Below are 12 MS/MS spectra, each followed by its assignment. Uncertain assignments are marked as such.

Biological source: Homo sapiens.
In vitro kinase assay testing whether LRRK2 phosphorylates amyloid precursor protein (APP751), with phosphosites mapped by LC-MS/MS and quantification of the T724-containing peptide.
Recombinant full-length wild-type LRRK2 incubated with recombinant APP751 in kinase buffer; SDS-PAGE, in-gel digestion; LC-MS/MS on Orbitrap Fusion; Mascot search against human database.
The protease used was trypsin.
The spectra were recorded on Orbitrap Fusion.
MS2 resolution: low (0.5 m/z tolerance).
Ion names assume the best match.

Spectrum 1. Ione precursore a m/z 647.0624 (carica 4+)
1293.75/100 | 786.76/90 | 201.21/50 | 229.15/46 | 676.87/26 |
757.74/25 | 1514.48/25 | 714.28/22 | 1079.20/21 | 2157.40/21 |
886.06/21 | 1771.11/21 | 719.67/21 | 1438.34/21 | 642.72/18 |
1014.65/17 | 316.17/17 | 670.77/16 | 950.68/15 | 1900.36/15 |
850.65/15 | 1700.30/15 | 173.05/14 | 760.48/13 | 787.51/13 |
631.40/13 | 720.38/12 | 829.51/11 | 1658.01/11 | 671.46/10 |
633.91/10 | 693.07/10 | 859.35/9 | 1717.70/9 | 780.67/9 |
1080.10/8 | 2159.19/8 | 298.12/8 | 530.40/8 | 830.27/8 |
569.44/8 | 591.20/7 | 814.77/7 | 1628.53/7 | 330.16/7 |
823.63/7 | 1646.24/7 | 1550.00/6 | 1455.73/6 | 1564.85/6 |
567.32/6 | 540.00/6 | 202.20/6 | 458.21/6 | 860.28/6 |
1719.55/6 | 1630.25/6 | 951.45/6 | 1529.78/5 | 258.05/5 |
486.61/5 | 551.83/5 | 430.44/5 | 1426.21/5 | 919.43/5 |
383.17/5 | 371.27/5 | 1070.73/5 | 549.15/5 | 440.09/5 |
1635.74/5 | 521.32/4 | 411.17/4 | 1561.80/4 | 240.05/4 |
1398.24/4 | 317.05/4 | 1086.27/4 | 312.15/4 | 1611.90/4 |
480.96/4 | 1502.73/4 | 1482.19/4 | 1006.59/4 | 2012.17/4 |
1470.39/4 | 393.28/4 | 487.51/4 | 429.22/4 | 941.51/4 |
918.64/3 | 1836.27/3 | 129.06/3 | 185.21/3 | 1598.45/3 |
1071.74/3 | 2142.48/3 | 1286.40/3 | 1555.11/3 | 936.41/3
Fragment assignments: 786.76 y20+++, 201.21 a2, 229.15 b2, 676.87 y17+++, 757.74 y19+++ or y12++, 1079.20 y18++, 886.06 y15++, 1771.11 y15, 642.72 prec-H2O++++, 1014.65 y17++, 316.17 b3, 950.68 y16++, 850.65 y14++, 760.48 y6, 631.40 y5, 829.51 y21+++, 859.35 y7, 530.40 y4, 860.28 y7 M+1, 430.44 y7++, 1611.90 y13-NH3, 393.28 y3, 429.22 b4
Putative IDs:
- VESLEQEAANERQ(+0.98)QLVETHM(+15.99)AR: very low
- VESLEQEAANERQQ(+0.98)LVETHM(+15.99)AR: very low
- VESLEQEAAN(+0.98)ERQQLVETHM(+15.99)AR: very low
The site of the modification is ambiguous.
Protein's organism: Homo sapiens; Measured neutral mass: 2584.220 Da

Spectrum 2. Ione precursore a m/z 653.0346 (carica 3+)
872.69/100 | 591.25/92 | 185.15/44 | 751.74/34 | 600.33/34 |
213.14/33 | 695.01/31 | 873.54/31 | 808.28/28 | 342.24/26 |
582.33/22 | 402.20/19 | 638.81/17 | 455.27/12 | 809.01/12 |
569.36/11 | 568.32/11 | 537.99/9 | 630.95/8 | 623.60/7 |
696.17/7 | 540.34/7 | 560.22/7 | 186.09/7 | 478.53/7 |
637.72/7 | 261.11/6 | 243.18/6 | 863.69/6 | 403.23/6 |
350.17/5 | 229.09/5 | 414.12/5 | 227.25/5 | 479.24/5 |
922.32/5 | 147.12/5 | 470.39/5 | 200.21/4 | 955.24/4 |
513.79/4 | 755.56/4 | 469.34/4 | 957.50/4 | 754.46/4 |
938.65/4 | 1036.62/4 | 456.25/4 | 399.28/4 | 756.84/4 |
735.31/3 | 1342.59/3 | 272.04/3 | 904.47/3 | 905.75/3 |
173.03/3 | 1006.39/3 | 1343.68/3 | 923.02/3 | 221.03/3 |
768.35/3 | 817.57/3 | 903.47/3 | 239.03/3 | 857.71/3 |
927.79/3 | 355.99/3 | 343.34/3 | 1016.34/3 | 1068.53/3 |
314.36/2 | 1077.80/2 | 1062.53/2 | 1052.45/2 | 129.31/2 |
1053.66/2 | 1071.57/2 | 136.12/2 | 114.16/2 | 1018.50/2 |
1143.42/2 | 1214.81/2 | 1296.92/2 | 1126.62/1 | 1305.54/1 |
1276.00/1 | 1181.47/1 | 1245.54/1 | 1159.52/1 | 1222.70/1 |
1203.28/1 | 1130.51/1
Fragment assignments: 872.69 y15++, 185.15 a2, 751.74 y13++, 213.14 b2, 695.01 y12++, 808.28 y14++, 342.24 b3, 582.33 y15+++, 402.20 y3, 638.81 y11++, 455.27 b4, 568.32 b5, 537.99 y9++, 540.34 a5, 403.23 y3 M+1, 147.12 y1, 470.39 b9++, 513.79 b10++, 456.25 b4 M+1
Putative IDs:
- LVELLLNSGSREQDVRK picked at isotope +1: high
PTMs: none; Protein's organism: Homo sapiens; Measured neutral mass: 1956.082 Da (M+1 peak)

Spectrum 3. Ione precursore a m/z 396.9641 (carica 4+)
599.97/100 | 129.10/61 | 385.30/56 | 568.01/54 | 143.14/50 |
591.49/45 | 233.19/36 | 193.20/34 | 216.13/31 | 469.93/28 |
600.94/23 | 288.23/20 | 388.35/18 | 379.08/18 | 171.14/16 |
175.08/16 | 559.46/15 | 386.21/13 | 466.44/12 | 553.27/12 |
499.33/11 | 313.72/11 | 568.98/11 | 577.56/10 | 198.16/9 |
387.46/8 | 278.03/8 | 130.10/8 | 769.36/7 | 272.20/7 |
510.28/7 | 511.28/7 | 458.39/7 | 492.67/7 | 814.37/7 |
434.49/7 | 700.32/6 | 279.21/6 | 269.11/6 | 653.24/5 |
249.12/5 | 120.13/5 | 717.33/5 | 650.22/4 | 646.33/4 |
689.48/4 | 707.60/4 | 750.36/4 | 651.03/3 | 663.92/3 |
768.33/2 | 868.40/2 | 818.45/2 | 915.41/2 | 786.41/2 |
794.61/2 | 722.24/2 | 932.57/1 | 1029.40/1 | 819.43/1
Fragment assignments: 599.97 y10++, 385.30 y3, 143.14 a2, 193.20 y3++, 469.93 b9++, 288.23 y2, 171.14 b2, 175.08 y1, 553.27 b6-NH3, 499.33 y4, 313.72 b9+++, 646.33 y5, 707.60 y12++, 663.92 y11++
Putative IDs:
- AVSKPSRPDM(+15.99)NPIR picked at isotope +1: high
PTMs: oxidation on M10; Protein's organism: Homo sapiens; Measured neutral mass: 1583.827 Da (M+1 peak)

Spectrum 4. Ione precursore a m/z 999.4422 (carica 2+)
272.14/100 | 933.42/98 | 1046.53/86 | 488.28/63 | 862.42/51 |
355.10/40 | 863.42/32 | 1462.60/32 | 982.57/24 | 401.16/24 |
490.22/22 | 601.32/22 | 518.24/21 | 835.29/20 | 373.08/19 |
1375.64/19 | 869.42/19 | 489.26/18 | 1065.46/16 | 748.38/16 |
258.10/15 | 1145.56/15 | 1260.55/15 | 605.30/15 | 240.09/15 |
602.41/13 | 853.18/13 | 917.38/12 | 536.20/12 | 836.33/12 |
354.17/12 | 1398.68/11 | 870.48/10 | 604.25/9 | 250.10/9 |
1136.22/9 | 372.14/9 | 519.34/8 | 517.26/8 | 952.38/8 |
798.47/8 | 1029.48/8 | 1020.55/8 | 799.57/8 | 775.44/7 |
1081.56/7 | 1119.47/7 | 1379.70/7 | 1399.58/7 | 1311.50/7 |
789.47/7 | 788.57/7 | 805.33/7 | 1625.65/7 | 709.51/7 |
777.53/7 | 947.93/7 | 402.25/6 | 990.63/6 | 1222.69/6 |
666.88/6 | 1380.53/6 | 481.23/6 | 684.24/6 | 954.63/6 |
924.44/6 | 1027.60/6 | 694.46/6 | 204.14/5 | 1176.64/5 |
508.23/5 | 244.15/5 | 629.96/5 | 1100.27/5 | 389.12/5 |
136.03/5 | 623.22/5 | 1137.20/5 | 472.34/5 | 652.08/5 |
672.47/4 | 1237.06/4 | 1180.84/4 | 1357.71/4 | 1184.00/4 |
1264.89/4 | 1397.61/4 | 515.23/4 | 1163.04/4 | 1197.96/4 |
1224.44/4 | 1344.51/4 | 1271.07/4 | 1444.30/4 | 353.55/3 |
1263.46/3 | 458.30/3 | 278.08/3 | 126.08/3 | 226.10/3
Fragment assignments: 272.14 y2, 933.42 y8, 1046.53 y9, 488.28 y4, 862.42 y7, 355.10 b3-H2O, 863.42 y7 M+1, 1462.60 y13, 401.16 y3, 601.32 y5, 518.24 b4-H2O, 835.29 b7-H2O, 373.08 b3, 1375.64 y12, 489.26 y4 M+1, 1065.46 b9, 748.38 y6, 258.10 b2, 1145.56 y10, 1260.55 y11, 605.30 b5-H2O, 240.09 b2-H2O, 853.18 b7, 536.20 b4, 519.34 b4-H2O M+1, 952.38 b8, 1029.48 y9-NH3, 1119.47 b10-NH3, 1625.65 y14, 402.25 y3 M+1, 990.63 prec-H2O++, 924.44 a8, 508.23 a4, 136.03 immonium Y, 623.22 b5, 1357.71 y12-H2O, 1397.61 b12
Putative IDs:
- EQN(+0.98)YSDDVLANM(+15.99)ISEPR: fairly high
PTMs: deamidation on N3 and oxidation on M12; Protein's organism: Homo sapiens; Measured neutral mass: 1996.870 Da

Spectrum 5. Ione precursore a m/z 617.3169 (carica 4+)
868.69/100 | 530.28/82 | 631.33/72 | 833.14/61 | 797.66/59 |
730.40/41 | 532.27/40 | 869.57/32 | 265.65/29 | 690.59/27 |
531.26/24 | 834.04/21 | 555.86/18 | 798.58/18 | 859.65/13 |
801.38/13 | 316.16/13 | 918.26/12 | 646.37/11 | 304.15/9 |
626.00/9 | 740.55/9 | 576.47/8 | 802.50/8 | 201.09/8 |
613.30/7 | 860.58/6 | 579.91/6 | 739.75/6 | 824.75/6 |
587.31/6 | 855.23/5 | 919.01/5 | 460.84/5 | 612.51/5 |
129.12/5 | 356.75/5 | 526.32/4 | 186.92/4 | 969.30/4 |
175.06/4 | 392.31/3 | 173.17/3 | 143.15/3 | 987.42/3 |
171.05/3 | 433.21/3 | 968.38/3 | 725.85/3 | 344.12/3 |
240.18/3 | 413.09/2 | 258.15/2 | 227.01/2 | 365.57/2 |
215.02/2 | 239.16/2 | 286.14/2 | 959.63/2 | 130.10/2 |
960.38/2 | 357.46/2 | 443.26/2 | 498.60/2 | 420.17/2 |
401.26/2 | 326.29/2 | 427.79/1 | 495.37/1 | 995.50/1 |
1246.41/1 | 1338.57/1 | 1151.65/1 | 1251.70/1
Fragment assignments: 868.69 b16++, 530.28 y4, 631.33 y5, 833.14 b15++, 797.66 b14++, 730.40 y6, 532.27 b14+++, 265.65 y4++, 690.59 b12++, 531.26 y4 M+1, 555.86 b15+++, 859.65 b16-H2O++, 801.38 y7, 316.16 y5++, 918.26 b17++, 646.37 b18+++, 304.15 y2, 626.00 b11++, 576.47 b10++, 802.50 y7 M+1, 613.30 y5-H2O, 129.12 b2++, 175.06 y1, 392.31 a3, 987.42 y9, 433.21 y3, 240.18 b2-NH3, 995.50 b8, 1151.65 b10
Putative IDs:
- KQYTSIHHGVVEVDAAVTPEER picked at isotope +1: high
PTMs: none; Protein's organism: Homo sapiens; Measured neutral mass: 2465.238 Da (M+1 peak)

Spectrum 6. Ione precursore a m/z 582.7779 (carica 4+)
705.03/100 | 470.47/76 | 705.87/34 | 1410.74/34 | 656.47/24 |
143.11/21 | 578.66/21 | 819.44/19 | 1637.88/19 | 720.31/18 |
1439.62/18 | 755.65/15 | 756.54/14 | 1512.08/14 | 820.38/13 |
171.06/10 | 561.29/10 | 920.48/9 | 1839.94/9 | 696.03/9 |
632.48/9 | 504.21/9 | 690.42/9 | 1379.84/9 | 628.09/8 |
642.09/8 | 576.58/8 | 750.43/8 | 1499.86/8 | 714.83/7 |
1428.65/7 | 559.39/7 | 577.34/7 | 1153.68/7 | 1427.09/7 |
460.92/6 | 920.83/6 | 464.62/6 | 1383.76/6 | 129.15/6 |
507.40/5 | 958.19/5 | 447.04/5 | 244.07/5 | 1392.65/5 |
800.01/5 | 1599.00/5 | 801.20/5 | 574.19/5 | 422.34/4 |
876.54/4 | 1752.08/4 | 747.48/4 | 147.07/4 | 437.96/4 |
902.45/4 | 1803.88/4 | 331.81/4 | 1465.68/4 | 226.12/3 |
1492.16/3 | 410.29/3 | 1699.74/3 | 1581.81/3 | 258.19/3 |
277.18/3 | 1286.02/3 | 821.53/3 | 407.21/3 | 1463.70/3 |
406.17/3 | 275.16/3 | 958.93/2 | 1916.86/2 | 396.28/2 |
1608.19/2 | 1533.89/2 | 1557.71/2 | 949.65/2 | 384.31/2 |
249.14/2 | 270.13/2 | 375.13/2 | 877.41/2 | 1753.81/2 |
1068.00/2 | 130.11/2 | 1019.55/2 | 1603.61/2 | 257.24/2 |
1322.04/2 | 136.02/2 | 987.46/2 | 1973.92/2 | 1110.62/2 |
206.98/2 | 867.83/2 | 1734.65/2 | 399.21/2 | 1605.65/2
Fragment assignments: 705.03 y12++, 470.47 y12+++, 656.47 y11++, 143.11 a2, 819.44 b7, 720.31 y18+++, 755.65 y13++, 820.38 b7 M+1, 171.06 b2, 920.48 b8, 696.03 y12-H2O++, 504.21 y13+++, 690.42 b6, 628.09 y10++, 750.43 y6-NH3, 460.92 b8++, 129.15 y1-H2O, 958.19 y16++, 422.34 y3, 147.07 y1, 902.45 b8-H2O, 410.29 b7++, 275.16 y2, 396.28 b4-H2O, 384.31 y6++
Putative IDs:
- AVDKYLETPGDENEHAHFQK: high
PTMs: none; Protein's organism: Homo sapiens; Measured neutral mass: 2327.082 Da

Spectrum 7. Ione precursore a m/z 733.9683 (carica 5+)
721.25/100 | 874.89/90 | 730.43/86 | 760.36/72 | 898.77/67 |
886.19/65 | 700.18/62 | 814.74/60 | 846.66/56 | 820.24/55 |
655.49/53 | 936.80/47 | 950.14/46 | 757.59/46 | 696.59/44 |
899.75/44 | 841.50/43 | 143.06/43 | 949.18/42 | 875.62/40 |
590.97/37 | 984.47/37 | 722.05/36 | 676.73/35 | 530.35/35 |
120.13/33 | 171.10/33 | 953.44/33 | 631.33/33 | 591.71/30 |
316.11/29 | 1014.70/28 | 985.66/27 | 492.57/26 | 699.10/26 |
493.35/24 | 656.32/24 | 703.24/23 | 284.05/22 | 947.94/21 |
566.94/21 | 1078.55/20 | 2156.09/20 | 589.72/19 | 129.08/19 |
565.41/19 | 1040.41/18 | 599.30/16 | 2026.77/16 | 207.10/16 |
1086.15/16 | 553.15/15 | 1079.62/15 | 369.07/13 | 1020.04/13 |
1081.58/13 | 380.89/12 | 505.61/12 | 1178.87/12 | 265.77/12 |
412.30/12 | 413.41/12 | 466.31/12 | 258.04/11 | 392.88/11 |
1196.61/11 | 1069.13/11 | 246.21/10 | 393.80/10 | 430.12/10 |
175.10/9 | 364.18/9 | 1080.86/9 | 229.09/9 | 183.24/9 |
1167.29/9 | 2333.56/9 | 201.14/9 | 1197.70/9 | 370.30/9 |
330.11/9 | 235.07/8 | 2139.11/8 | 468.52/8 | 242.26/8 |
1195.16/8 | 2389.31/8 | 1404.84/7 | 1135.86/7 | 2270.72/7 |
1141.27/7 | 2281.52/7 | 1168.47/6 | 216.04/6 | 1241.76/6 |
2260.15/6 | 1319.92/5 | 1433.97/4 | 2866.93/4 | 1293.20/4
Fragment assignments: 730.43 prec-H2O^5, 760.36 y6, 886.19 y15++, 820.24 b14++, 655.49 b11++, 936.80 b24+++, 757.59 y19+++ or y12++, 696.59 b6, 841.50 y7-H2O, 143.06 a2, 590.97 b10++, 984.47 b17++, 676.73 y17+++, 530.35 y4, 120.13 immonium F, 171.10 b2, 953.44 b8, 631.33 y5, 316.11 y5++, 1014.70 y17++, 699.10 b12++, 284.05 b3, 589.72 b15+++, 1081.58 b9, 380.89 y6++, 265.77 y4++, 412.30 b4, 246.21 y2, 175.10 y1, 229.09 y2-NH3, 2139.11 y18-H2O, 1135.86 y19++, 1141.27 b29+++, 1293.20 y22++
Putative IDs:
- AVIQHFQEKVESLEQEAAN(+0.98)ERQQLVETHM(+15.99)AR: very low
- AVIQHFQEKVESLEQ(+0.98)EAANERQQLVETHM(+15.99)AR: very low
- AVIQHFQEKVESLEQEAANERQQLVETHM(+15.99)AR picked at isotope +1: very low
- AVIQHFQEKVESLEQEAANERQ(+0.98)QLVETHM(+15.99)AR: very low
Protein's organism: Homo sapiens; Measured neutral mass: 3664.805 Da

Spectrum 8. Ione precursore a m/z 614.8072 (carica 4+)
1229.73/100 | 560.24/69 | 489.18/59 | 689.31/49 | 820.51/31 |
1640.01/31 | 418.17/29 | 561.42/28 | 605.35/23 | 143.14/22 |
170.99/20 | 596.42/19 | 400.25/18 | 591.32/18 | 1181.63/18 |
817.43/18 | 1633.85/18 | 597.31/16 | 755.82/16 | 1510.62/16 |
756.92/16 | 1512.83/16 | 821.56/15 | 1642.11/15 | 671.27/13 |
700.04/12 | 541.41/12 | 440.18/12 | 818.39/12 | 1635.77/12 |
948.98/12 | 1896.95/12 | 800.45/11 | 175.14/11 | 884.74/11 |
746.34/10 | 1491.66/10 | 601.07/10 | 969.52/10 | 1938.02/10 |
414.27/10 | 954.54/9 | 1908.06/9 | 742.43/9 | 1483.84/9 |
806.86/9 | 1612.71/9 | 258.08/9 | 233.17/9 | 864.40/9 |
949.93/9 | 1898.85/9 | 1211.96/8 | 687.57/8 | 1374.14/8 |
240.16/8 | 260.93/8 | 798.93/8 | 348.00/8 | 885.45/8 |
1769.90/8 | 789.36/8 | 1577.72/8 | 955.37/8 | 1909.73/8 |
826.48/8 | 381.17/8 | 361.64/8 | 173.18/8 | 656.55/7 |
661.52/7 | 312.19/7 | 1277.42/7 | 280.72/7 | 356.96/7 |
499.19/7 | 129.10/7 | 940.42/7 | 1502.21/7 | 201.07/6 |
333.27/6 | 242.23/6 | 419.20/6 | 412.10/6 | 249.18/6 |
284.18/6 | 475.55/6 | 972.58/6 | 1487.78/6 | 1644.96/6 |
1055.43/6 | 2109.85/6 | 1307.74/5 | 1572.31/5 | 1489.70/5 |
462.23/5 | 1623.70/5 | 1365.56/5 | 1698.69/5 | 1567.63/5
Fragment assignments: 560.24 y5, 489.18 y4, 689.31 y6, 820.51 b14++, 418.17 y3, 561.42 y5 M+1, 143.14 a2, 170.99 b2, 400.25 y3-H2O or y7-H2O++, 591.32 b10++, 1181.63 b10, 817.43 y7, 755.82 b13++, 1510.62 b13, 671.27 y6-H2O, 818.39 y7 M+1, 948.98 b16++, 1896.95 b16, 175.14 y1, 884.74 b15++, 954.54 y16++ or b8, 280.72 y5++, 419.20 y3 M+1, 412.10 b4, 284.18 b3
Putative IDs:
- AVIQHFQ(+0.98)EKVESLEQEAANER: medium
- AVIQ(+0.98)HFQEKVESLEQEAANER: very low
The site of the modification is ambiguous.
Protein's organism: Homo sapiens; Measured neutral mass: 2455.200 Da

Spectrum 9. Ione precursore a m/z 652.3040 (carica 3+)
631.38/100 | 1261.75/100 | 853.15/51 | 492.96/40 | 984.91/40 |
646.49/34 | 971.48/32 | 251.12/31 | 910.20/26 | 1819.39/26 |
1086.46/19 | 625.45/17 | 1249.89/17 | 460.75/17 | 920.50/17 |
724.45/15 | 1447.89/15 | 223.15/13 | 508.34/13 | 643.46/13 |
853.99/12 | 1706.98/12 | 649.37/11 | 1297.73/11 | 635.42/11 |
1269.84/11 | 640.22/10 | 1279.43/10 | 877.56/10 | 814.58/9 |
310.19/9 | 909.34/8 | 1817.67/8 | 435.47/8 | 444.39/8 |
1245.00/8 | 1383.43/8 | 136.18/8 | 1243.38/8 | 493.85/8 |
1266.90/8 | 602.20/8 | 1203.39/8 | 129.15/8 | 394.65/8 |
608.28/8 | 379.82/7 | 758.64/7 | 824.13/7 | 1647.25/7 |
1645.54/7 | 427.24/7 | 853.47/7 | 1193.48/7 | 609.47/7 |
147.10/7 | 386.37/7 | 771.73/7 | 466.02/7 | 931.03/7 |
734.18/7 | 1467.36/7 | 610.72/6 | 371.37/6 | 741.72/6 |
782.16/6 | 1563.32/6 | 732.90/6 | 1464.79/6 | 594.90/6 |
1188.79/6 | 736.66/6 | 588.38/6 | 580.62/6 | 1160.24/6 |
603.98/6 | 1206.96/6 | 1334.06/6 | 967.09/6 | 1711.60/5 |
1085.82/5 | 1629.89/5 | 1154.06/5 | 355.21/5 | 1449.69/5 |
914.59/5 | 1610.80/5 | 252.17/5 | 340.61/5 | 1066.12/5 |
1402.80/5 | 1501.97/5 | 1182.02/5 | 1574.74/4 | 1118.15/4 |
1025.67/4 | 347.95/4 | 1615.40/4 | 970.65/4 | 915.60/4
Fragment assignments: 853.15 y14++, 492.96 b8++, 646.49 prec-H2O+++, 971.48 y8, 251.12 b2, 1086.46 y9, 724.45 b12++ or b6-NH3, 1447.89 b12, 223.15 a2, 508.34 y4, 814.58 b14-H2O++, 310.19 y2, 909.34 y15++, 1817.67 y15, 435.47 b7++, 136.18 immonium Y, 129.15 y1-H2O, 147.10 y1, 371.37 b6++, 914.59 y7
Putative IDs:
- HLSKM(+15.99)QQN(+0.98)GYENPTYK: fairly high
PTMs: oxidation on M5 and deamidation on N8; Protein's organism: Homo sapiens; Measured neutral mass: 1953.890 Da

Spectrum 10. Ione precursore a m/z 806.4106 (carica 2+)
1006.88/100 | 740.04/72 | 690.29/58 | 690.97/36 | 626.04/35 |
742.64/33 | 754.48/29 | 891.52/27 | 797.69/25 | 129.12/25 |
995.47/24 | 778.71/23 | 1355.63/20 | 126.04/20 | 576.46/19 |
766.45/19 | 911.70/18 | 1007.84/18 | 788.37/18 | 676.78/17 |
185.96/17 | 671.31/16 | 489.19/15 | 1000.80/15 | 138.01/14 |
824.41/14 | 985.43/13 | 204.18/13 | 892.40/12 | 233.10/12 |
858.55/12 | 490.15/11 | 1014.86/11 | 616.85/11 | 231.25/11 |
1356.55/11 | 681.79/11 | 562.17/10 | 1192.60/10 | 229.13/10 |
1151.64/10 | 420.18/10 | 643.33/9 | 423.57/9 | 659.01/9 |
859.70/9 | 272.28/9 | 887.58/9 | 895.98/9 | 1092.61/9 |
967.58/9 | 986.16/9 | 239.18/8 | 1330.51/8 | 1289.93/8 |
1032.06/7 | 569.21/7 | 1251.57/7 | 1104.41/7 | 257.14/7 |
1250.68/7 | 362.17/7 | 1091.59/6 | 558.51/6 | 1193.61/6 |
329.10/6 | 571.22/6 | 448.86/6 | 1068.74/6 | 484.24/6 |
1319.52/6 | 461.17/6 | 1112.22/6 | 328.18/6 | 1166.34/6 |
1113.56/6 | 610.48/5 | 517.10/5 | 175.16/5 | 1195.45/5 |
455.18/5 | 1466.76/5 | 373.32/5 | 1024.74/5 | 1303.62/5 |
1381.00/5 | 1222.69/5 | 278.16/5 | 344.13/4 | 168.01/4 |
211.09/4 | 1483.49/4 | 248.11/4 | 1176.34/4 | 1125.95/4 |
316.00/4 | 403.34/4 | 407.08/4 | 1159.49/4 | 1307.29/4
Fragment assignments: 740.04 b13++, 690.29 b12++, 626.04 b11++, 742.64 y13++, 754.48 y7, 891.52 y8, 797.69 prec-H2O++, 995.47 b8, 1355.63 y12, 576.46 b10++, 892.40 y8 M+1, 233.10 y2, 858.55 b7, 1356.55 y12 M+1, 1192.60 y11, 229.13 a2, 1151.64 b10, 420.18 b3, 967.58 a8, 239.18 b2-H2O, 257.14 b2, 1250.68 b11, 362.17 y3, 1091.59 y10, 1193.61 y11 M+1, 461.17 y4, 1466.76 y13-NH3, 1222.69 a11, 344.13 y3-H2O, 403.34 b3-NH3
Putative IDs:
- KQYTSIHHGVVEVD: high
PTMs: none; Protein's organism: Homo sapiens; Measured neutral mass: 1610.807 Da

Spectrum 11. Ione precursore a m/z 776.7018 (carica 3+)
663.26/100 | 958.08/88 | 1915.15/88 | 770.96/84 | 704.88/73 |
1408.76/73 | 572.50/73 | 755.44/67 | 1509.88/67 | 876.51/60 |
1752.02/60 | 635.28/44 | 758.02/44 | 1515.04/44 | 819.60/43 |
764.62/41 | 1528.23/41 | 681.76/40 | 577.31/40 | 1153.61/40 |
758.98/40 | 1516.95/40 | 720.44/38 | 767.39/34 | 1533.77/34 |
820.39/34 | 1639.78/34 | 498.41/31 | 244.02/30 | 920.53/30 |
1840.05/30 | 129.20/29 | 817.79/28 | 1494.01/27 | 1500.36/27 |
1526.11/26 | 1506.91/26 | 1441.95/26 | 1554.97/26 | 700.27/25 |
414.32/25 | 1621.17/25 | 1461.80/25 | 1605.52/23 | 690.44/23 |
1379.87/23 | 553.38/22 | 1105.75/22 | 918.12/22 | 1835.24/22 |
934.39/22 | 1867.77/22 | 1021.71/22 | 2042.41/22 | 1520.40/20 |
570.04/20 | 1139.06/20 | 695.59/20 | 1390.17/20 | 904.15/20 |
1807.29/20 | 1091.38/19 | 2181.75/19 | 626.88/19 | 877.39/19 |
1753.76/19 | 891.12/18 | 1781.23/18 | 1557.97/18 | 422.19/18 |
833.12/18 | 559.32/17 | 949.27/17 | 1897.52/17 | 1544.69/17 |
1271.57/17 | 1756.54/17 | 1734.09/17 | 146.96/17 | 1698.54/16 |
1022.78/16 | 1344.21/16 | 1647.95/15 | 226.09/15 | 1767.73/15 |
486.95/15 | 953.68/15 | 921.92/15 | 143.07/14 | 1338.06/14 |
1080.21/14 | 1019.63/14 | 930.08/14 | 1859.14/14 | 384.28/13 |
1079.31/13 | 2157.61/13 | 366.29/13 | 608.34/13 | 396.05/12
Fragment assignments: 958.08 y16++, 1915.15 y16, 770.96 prec-H2O+++, 704.88 y12++, 1408.76 y12, 755.44 y13++, 1509.88 y13, 876.51 y15++, 1752.02 y15, 819.60 b7, 681.76 y17+++, 577.31 b5, 720.44 y18+++, 767.39 y6, 920.53 b8, 414.32 b4, 690.44 b6, 422.19 y3, 559.32 y4, 949.27 y16-H2O++, 384.28 y6++
Putative IDs:
- AVDKYLETPGDENEHAHFQK: high
PTMs: none; Protein's organism: Homo sapiens; Measured neutral mass: 2327.084 Da

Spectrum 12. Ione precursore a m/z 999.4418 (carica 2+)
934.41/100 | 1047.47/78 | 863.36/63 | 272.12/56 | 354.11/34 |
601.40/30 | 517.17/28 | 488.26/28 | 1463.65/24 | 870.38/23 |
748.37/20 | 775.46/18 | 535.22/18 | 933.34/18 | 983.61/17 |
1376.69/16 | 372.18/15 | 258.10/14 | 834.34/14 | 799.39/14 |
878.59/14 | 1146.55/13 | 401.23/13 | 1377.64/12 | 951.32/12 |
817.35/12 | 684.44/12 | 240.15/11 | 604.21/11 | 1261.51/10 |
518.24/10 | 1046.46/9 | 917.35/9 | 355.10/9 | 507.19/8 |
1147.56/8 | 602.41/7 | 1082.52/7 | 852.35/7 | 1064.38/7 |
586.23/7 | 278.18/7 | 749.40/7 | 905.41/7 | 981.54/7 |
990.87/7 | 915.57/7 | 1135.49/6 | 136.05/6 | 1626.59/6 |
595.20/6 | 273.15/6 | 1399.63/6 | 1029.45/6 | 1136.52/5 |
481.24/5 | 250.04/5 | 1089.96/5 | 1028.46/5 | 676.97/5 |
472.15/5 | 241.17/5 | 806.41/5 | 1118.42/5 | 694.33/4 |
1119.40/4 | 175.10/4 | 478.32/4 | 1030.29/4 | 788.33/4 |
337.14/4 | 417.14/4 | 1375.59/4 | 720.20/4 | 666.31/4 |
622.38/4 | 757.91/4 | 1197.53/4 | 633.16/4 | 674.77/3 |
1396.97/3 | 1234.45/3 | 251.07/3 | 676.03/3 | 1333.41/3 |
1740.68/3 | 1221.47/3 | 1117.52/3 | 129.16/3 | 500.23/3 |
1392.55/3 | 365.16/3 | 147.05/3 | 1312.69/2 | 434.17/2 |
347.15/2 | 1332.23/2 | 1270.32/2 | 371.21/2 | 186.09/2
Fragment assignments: 934.41 y8, 1047.47 y9, 863.36 y7, 272.12 y2, 354.11 b3-H2O, 601.40 y5, 517.17 b4-H2O, 488.26 y4, 1463.65 y13, 748.37 y6, 535.22 b4, 933.34 b8-H2O, 1376.69 y12, 372.18 b3, 258.10 b2, 834.34 b7-H2O, 1146.55 y10, 401.23 y3, 1377.64 y12 M+1, 951.32 b8, 240.15 b2-H2O, 604.21 b5-H2O, 1261.51 y11, 1046.46 b9-H2O, 917.35 y8-NH3, 507.19 a4, 1147.56 y10 M+1, 602.41 y5 M+1, 852.35 b7, 1064.38 b9, 749.40 y6 M+1, 1135.49 b10, 136.05 immonium Y, 1029.45 y9-H2O, 1136.52 b10 M+1, 1118.42 b10-NH3, 175.10 y1, 1030.29 y9-H2O M+1, 720.20 b6-NH3, 1740.68 y15, 1117.52 b10-H2O
Putative IDs:
- EQNYSDDVLAN(+0.98)M(+15.99)ISEPR: fairly high
PTMs: deamidation on N11 and oxidation on M12; Protein's organism: Homo sapiens; Measured neutral mass: 1996.869 Da